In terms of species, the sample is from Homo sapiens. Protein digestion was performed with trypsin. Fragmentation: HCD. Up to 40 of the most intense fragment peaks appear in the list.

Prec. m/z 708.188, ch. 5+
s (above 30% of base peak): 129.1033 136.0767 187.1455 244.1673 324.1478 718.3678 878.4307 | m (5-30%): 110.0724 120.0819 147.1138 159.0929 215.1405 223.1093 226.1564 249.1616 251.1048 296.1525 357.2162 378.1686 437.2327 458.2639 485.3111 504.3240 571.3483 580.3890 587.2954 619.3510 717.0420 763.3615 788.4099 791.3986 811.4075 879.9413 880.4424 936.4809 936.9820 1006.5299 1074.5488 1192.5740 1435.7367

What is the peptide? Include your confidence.
TLKDLKLSYLDVYLIHWPQGFKSGDDLFPK (0.99)

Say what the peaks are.
147.1138 y1
244.1673 y2
504.3240 y4
619.3510 y5
791.3986 y7
878.4307 y8
1006.5299 y9
1435.7367 y13
718.3678 y13++
811.4075 y14++
879.9413 y15++
936.4809 y16++
1074.5488 y18++
215.1405 b2
458.2639 b4
571.3483 b5
129.1033 y1-H2O
226.1564 y2-H2O
187.1455 a2
223.1093 internal SY-CO
251.1048 internal SY
296.1525 internal HW-CO
324.1478 internal HW
357.2162 internal LKD
378.1686 internal DVY
437.2327 internal IHW
485.3111 internal KDLK
110.0724 immonium H
120.0819 immonium F
136.0767 immonium Y
159.0929 immonium W
880.4424 y15++ isotope
936.9820 y16++ isotope

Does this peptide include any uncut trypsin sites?
Missed cleavages: 3; C-terminal to K3, K6 and K22.

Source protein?
Aldo-keto reductase family 1 member B10 (AKR1B10, O60218), residues 96 to 125.